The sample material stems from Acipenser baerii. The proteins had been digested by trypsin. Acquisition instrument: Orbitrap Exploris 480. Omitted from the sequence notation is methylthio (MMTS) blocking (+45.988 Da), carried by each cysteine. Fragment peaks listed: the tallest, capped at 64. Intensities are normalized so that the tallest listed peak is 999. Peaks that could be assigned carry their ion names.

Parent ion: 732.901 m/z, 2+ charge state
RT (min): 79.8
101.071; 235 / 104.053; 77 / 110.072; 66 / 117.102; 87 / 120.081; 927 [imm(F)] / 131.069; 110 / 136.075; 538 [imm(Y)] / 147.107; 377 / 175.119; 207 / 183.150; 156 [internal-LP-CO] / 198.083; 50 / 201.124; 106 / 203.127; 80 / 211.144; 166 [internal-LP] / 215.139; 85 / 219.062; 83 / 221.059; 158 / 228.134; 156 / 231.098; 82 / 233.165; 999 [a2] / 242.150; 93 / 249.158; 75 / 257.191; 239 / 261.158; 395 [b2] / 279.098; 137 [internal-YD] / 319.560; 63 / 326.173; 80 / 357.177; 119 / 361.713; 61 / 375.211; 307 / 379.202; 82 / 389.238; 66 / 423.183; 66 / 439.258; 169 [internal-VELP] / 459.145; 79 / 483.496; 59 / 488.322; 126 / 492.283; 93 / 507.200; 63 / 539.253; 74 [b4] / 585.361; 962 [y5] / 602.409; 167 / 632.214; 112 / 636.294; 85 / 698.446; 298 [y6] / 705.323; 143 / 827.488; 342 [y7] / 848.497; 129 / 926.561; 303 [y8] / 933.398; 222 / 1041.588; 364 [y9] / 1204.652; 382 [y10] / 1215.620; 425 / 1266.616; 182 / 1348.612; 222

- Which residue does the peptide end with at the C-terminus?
  K (lysine).

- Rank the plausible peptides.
  FLYDVELPIIDK (0.99)